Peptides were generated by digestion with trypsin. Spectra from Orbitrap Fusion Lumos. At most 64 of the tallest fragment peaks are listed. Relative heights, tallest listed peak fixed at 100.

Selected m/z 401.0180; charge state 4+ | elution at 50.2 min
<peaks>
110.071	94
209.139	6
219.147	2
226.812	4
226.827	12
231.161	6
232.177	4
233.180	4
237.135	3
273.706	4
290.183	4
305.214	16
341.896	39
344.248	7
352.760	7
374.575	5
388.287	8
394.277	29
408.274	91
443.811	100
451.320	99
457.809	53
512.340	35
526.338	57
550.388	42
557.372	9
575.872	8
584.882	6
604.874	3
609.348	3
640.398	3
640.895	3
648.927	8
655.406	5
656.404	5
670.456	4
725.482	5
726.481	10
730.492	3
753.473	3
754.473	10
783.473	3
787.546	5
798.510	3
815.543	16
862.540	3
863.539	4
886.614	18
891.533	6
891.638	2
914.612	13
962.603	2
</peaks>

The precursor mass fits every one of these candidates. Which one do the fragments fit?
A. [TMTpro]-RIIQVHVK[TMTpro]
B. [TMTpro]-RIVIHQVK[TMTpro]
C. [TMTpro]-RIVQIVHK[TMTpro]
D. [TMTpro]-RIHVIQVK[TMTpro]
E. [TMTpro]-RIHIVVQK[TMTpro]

Answer: A, [TMTpro]-RIIQVHVK[TMTpro].

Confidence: 0.99
Marked peaks:
y1+	451.320
y2+	550.388
b1++	231.161
b3++	344.248
b4+	815.543
b4++	408.274
b5+	914.612
b5++	457.809
b6++	526.338
b7++	575.872
b2-NH3+	557.372
b3-NH3+	670.456
b4-NH3+	798.510
a4+	787.546
a5+	886.614
internal VH-CO	209.139
internal VH	237.135
imm H	110.071
cleaved tag	305.214